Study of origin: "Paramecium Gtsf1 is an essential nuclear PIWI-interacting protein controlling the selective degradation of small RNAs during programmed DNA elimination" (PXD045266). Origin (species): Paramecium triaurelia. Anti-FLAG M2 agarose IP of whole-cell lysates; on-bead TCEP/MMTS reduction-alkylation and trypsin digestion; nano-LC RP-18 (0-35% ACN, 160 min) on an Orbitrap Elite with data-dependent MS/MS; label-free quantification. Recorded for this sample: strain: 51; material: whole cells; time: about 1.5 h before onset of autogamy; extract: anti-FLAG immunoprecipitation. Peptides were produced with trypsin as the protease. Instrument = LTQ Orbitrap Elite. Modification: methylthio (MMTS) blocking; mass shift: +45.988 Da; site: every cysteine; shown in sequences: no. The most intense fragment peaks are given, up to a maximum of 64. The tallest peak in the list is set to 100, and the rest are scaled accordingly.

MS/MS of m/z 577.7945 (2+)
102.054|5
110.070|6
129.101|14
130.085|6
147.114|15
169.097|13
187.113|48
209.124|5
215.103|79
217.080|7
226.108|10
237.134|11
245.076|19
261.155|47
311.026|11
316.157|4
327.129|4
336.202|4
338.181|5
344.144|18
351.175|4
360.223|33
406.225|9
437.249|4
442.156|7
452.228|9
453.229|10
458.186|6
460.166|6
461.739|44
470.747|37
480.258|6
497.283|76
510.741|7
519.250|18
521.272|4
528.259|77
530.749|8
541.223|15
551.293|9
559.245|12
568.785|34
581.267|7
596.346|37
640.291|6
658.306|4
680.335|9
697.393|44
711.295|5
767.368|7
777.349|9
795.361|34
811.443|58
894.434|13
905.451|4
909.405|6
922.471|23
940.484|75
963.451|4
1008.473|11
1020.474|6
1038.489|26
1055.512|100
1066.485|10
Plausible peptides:
* VDENTVHVNK - 0.99
Mods: none; Formula: C48H79N15O18; Calculated mass: 1153.5728 Da; Precursor mass error: +1.5 ppm; Explained intensity: 84%; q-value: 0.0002; Neutral mass: 1153.574 Da; Order taken from the database: none
Peak identities: 147.114 (y1 +K), 261.155 (y2 +N), 360.223 (y3 +V), 497.283 (y4 +H), 596.346 (y5 +V), 697.393 (y6 +T), 811.443 (y7 +N), 406.225 (y7^2), 940.484 (y8 +E), 470.747 (y8^2), 1055.512 (y9 +D), 528.259 (y9^2), 215.103 (b2 +VD), 344.144 (b3 +E), 458.186 (b4 +N), 658.306 (b6 +TV), 795.361 (b7 +H), 894.434 (b8 +V), 1008.473 (b9 +N), 129.101 (y1-18), 130.085 (y1-17), 480.258 (y4-17), 922.471 (y8-18), 461.739 (y8-18^2), 1038.489 (y9-17), 519.250 (y9-18^2), 541.223 (b5-18), 640.291 (b6-18), 777.349 (b7-18), 767.368 (a7), 568.785 (p-18^2), 217.080 (internal-DE-28), 237.134 (internal-VH), 245.076 (internal-DE), 336.202 (internal-VHV), 338.181 (internal-TVH), 351.175 (internal-HVN), 437.249 (internal-TVHV), 452.228 (internal-NTVH), 460.166 (internal-DENT), 102.054 (imm E), 110.070 (imm H)